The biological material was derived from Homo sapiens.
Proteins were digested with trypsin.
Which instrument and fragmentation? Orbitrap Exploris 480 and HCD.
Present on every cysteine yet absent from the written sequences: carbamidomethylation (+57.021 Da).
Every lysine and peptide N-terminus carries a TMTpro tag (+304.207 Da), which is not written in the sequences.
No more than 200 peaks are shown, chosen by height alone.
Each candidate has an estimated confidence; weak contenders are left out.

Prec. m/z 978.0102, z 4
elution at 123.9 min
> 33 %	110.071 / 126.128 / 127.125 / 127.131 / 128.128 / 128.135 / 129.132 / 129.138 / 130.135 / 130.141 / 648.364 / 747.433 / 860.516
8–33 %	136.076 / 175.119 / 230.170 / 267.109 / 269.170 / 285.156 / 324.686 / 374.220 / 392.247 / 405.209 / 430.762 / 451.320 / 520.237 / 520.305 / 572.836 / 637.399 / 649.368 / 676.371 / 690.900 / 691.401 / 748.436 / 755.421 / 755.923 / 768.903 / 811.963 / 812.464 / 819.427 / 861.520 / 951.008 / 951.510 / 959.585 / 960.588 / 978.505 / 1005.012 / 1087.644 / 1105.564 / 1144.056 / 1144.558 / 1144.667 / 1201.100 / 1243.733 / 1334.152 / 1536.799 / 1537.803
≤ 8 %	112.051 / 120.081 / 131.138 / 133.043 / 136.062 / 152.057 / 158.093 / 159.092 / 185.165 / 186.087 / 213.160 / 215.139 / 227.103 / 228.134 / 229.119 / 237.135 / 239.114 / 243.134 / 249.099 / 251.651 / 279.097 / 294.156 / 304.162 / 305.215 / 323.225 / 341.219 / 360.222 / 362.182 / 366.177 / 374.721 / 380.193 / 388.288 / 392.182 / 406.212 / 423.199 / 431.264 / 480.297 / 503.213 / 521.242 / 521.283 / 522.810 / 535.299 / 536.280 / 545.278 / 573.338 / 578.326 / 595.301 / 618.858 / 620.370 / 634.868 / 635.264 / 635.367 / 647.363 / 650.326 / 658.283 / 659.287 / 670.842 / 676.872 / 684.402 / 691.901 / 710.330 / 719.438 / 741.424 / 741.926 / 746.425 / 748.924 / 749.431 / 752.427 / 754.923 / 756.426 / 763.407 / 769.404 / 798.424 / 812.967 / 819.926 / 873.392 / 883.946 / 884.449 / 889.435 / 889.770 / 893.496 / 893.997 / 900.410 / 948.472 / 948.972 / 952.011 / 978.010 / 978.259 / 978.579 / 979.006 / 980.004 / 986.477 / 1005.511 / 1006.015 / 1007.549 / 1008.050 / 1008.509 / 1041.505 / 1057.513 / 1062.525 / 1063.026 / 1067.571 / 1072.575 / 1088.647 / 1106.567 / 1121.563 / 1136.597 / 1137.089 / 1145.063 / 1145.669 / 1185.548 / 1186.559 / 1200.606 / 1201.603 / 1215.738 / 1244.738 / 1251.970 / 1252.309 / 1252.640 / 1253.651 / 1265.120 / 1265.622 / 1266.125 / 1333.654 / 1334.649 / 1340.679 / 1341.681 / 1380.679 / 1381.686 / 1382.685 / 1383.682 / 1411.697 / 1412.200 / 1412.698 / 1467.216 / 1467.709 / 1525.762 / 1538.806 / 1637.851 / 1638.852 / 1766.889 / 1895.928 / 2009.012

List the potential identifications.
* SQQVIVQGVHELYDLEETPVSWKDDTER - firm

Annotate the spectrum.
110.071,H immonium
126.128,reporter ion
127.125,reporter ion
127.131,reporter ion
128.128,reporter ion
128.135,reporter ion
129.132,reporter ion
129.138,reporter ion
130.135,reporter ion
130.141,reporter ion
131.138,reporter ion
136.076,Y immonium
158.093,y1-NH3
159.092,W immonium
175.119,y1
185.165,VI-CO internal
186.087,QG internal
213.160,VI internal
215.139,EL-CO internal
228.134,QV internal
229.119,DL internal
237.135,VH internal
239.114,HE-CO internal
243.134,EL internal
249.099,HE-H2O internal
267.109,HE internal
279.097,YD internal
285.156,VQG internal
294.156,GVH internal
304.162,y2
305.215,cleaved tag
341.219,QVI internal
362.182,HEL-H2O internal
366.177,VHE internal
380.193,HEL internal
392.182,LYD internal
392.247,b1
405.209,y3
406.212,y3 isotope
423.199,GVHE internal
503.213,y4-NH3
520.237,y4
520.305,b2
521.242,y4 isotope
620.370,a3
635.264,y5
648.364,b3
649.368,b3 isotope
670.842,y8^2+
690.900,b10^2+
691.401,b10^2+ isotope
691.901,b10^2+ 2nd isotope
719.438,a4
747.433,b4
748.436,b4 isotope
755.421,b11^2+
755.923,b11^2+ isotope
756.426,b11^2+ 2nd isotope
768.903,y10^2+
769.404,y10^2+ isotope
811.963,b12^2+
812.464,b12^2+ isotope
812.967,b12^2+ 2nd isotope
819.427,y11^2+
819.926,y11^2+ isotope
860.516,b5
861.520,b5 isotope
883.946,y12^2+
884.449,y12^2+ isotope
889.435,y19^3+
889.770,y19^3+ isotope
893.496,b13^2+
893.997,b13^2+ isotope
948.472,y13^2+
948.972,y13^2+ isotope
951.008,b14^2+
951.510,b14^2+ isotope
952.011,b14^2+ 2nd isotope
959.585,b6
960.588,b6 isotope
978.010,precursor^4+
978.259,precursor^4+ isotope
978.505,precursor^4+ 2nd isotope
1005.012,y14^2+
1005.511,y14^2+ isotope
1006.015,y14^2+ 2nd isotope
1007.549,b15^2+
1008.050,b15^2+ isotope
1062.525,y15^2+
1063.026,y15^2+ isotope
1067.571,y6
1087.644,b7
1088.647,b7 isotope
1136.597,b17^2+
1137.089,b17^2+ isotope
1144.056,y16^2+
1144.558,y16^2+ isotope
1144.667,b8
1145.063,y16^2+ 2nd isotope
1145.669,b8 isotope
1200.606,y17^2+
1201.100,y17^2+ isotope
1201.603,y17^2+ 2nd isotope
1215.738,a9
1243.733,b9
1244.738,b9 isotope
1265.120,y18^2+
1265.622,y18^2+ isotope
1266.125,y18^2+ 2nd isotope
1333.654,y19^2+
1334.152,y19^2+ isotope
1334.649,y19^2+ 2nd isotope
1340.679,y8
1341.681,y8 isotope
1411.697,y21^2+
1412.200,y21^2+ isotope
1412.698,y21^2+ 2nd isotope
1467.216,y22-NH3^2+
1467.709,y22-NH3^2+ isotope
1536.799,y10
1537.803,y10 isotope
1538.806,y10 2nd isotope
1637.851,y11
1638.852,y11 isotope
1766.889,y12
1895.928,y13
2009.012,y14

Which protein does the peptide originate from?
Zinc-regulated GTPase metalloprotein activator 1E (ZNG1E, Q5RIA9), residues 326 to 353; the same sequence is also encoded elsewhere (other genes: 3).

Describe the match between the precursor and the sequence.
The expected m/z is 978.0095, making the error +0.7 ppm.

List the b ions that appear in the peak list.
b1, b2, b3, b4, b5, b6, b7, b8, b9, b10, b11, b12, b13, b14, b15 and b17.